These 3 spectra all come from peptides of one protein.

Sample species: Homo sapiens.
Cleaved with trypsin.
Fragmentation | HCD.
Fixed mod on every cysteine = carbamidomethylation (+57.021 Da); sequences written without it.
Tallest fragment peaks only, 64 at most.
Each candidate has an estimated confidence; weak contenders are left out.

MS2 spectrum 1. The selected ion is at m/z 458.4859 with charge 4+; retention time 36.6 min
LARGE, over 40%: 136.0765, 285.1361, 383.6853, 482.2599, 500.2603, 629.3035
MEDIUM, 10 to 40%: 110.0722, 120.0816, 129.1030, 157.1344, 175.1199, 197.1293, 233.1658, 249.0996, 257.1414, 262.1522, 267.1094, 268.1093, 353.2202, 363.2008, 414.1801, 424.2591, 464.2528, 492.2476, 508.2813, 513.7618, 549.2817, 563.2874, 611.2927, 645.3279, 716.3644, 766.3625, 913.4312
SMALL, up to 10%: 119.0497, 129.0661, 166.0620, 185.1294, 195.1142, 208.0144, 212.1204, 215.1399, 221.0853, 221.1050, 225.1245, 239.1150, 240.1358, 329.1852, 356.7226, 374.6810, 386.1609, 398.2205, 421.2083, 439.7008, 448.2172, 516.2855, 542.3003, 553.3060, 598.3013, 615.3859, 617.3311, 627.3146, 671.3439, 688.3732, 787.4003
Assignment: EIKEYAAIFHEHTSR
Conf.: 99%
Identified fragments: 110.07 = imm(H), 120.08 = imm(F), 136.08 = imm(Y), 157.13 = int. AI-CO, 175.12 = y1, 185.13 = int. AI, 215.14 = a2, 221.11 = int. HT-H2O, 225.12 = b2-H2O, 239.12 = int. HT, 249.10 = int. HE-H2O, 257.14 = int. FH-CO, 262.15 = y2, 267.11 = int. HE, 285.14 = int. FH, 353.22 = b3-H2O, 363.20 = y3, 374.68 = y6-H2O 2+, 383.69 = y6 2+, 398.22 = int. IFH, 414.18 = int. FHE, 421.21 = int. KEY, 448.22 = y7-H2O 2+, 482.26 = b4-H2O, 492.25 = int. KEYA, 500.26 = y4, 513.76 = y8 2+, 549.28 = y9 2+, 611.29 = y5-H2O, 629.30 = y5, 645.33 = b5-H2O, 716.36 = b6-H2O, 766.36 = y6, 787.40 = b7-H2O, 913.43 = y7

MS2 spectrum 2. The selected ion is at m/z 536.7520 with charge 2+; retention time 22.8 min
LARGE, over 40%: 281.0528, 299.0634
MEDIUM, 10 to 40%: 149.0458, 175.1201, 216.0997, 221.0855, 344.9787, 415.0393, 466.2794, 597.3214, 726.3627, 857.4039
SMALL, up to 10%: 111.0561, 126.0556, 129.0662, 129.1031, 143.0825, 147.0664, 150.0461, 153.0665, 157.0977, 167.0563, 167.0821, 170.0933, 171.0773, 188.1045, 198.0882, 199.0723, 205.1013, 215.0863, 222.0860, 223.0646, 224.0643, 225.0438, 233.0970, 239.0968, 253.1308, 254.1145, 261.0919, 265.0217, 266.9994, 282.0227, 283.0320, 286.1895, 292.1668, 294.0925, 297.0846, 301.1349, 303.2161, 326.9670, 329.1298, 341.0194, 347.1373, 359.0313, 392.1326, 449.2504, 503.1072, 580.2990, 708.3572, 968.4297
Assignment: NTMEMYKR
Conf.: 99%
Identified fragments: 175.12 = y1, 188.10 = a2, 198.09 = b2-H2O, 199.07 = b2-NH3, 216.10 = b2, 286.19 = y2-NH3, 303.22 = y2, 329.13 = b3-H2O, 347.14 = b3, 392.13 = int. MEM, 449.25 = y3-NH3, 466.28 = y3, 580.30 = y4-NH3, 597.32 = y4, 708.36 = y5-H2O, 726.36 = y5, 857.40 = y6

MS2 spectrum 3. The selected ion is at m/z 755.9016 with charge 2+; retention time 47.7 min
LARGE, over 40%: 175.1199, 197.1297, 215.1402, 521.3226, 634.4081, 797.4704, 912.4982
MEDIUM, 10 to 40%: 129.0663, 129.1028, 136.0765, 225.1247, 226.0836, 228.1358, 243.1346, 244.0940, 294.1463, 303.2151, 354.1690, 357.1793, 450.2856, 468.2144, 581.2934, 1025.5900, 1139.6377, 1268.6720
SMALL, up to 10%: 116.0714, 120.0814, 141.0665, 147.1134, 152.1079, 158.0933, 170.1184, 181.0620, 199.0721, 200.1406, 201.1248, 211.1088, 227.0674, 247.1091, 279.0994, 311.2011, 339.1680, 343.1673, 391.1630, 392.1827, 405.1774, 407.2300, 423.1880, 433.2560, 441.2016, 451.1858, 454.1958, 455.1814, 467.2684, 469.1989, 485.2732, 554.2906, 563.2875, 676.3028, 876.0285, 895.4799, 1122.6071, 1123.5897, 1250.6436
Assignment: ELENLDYLAFKR
Conf.: 99%
Identified fragments: 120.08 = imm(F), 136.08 = imm(Y), 158.09 = y1-NH3, 175.12 = y1, 200.14 = int. NL-CO, 215.14 = a2, 225.12 = b2-H2O, 226.08 = int. EN-H2O, 228.14 = int. NL, 243.13 = b2, 244.09 = int. EN, 279.10 = int. DY, 303.22 = y2, 339.17 = int. LEN-H2O, 354.17 = b3-H2O, 357.18 = int. LEN, 392.18 = int. LDY, 433.26 = y3-NH3, 450.29 = y3, 468.21 = b4-H2O, 469.20 = b4-NH3, 521.32 = y4, 581.29 = b5-H2O, 634.41 = y5, 797.47 = y6, 895.48 = y7-NH3, 912.50 = y7, 1025.59 = y8, 1122.61 = y9-NH3, 1139.64 = y9, 1268.67 = y10

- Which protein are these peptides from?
  Catenin alpha-3 (CTNNA3, Q9UI47).

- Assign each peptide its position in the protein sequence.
  ELENLDYLAFKR (180-191), EIKEYAAIFHEHTSR (410-424), NTMEMYKR (477-484).

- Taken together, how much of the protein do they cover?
  The peptides cover 35 of the 895 residues, i.e. 4%.